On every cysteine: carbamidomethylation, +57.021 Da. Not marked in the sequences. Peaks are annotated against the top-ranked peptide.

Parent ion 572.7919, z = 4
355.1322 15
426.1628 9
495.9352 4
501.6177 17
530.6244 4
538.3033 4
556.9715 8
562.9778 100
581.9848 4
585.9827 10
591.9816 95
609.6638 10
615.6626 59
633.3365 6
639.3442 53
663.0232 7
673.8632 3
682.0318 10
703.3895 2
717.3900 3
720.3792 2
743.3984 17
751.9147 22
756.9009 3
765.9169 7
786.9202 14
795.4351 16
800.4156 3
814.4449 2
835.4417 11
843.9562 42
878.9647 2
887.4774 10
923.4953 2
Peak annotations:
538.3033 → y9 2+
703.3895 → y12 2+ +SSR
751.9147 → y13 2+ +P
501.6177 → y13 3+
795.4351 → y14 2+ +S
530.6244 → y14 3+
843.9562 → y15 2+ +P
562.9778 → y15 3+
887.4774 → y16 2+ +S
591.9816 → y16 3+
615.6626 → y17 3+ +A
639.3442 → y18 3+ +A
663.0232 → y19 3+ +A
682.0318 → y20 3+ +G
720.3792 → y21 3+ +D
743.3984 → y13-NH3 2+
786.9202 → y14-NH3 2+
835.4417 → y15-NH3 2+
878.9647 → y16-NH3 2+
426.1628 → b5-H2O
Ranking:
- EDGAAASPSPSSRPASVVQYRR (confidence 0.99)
Mods: none
Molecular formula: C95H154N32O34
Explained intensity: 86%
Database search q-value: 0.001
Neutral mass: 2287.138 Da

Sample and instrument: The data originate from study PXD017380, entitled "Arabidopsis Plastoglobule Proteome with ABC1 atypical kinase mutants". Sample from Arabidopsis thaliana. Sample details: strain: Col-0; time: 2.5 weeks growth; medium: soil, 16 hour photoperiod. Protease used: trypsin. Acquired on Q Exactive.